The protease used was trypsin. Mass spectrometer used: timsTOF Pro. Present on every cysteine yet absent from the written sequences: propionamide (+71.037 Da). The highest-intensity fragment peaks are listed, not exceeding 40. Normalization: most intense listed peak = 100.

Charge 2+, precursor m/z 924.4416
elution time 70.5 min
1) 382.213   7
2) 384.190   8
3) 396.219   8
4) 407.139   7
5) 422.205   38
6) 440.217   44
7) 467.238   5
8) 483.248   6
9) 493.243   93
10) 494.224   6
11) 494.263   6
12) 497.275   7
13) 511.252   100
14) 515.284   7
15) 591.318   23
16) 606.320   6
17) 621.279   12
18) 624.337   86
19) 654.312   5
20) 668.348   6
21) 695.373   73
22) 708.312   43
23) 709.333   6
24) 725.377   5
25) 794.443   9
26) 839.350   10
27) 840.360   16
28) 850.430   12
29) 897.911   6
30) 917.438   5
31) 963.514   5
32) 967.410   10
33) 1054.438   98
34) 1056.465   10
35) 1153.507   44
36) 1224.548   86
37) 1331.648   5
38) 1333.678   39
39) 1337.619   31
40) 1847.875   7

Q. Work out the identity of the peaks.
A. {"y5": 621.279, "y6 +S": 708.312, "y7 +M": 839.350, "y8 +Q": 967.410, "y9 +S": 1054.438, "y10 +V": 1153.507, "y11 +A": 1224.548, "b4": 440.217, "b5 +A": 511.252, "b6 +I": 624.337, "b7 +A": 695.373, "b8 +V": 794.443, "b4-H2O": 422.205, "b5-H2O": 493.243, "b5-NH3": 494.224, "b6-H2O": 606.320, "parent": 1847.875}

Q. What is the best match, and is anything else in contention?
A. (pyro)-QLNTAIAVSQMSSGQCR
ID confidence: 99%